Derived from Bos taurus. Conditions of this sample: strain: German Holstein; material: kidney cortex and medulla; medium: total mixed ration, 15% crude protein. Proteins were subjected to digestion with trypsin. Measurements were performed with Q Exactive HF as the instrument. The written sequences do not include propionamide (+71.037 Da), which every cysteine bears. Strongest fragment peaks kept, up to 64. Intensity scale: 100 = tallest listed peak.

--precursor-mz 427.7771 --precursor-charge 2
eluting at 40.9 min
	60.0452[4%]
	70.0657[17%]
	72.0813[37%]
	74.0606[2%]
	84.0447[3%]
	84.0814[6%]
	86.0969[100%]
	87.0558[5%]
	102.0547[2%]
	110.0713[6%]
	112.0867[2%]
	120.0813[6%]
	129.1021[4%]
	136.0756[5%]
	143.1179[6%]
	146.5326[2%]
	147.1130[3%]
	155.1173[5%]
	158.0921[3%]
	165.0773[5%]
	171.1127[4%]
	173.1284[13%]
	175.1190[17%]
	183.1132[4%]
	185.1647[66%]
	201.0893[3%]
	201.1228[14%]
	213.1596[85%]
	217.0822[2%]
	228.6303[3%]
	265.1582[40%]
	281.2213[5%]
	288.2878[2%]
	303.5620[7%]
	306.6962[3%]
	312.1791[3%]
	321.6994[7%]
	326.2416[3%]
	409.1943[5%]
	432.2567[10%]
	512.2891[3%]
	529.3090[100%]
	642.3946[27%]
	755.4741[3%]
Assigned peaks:
175.1190,y1
432.2567,y4
529.3090,y5
265.1582,y5^2
642.3946,y6
321.6994,y6^2
755.4741,y7
213.1596,b2
326.2416,b3
158.0921,y1-17
185.1647,a2
143.1179,AV-28 internal
171.1127,AV internal
60.0452,imm. S
70.0657,imm. P
72.0813,imm. V
86.0969,imm. L/I
112.0867,imm. R-17
Assignment: VLLPSAVR, 99%
Modifications: none
Formula: C39H71N11O10
Calculated monoisotopic mass: 853.5385 Da
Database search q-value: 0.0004
Protein's organism: Bos taurus
Measured neutral mass: 853.540 Da
Order taken from the database: S5-V7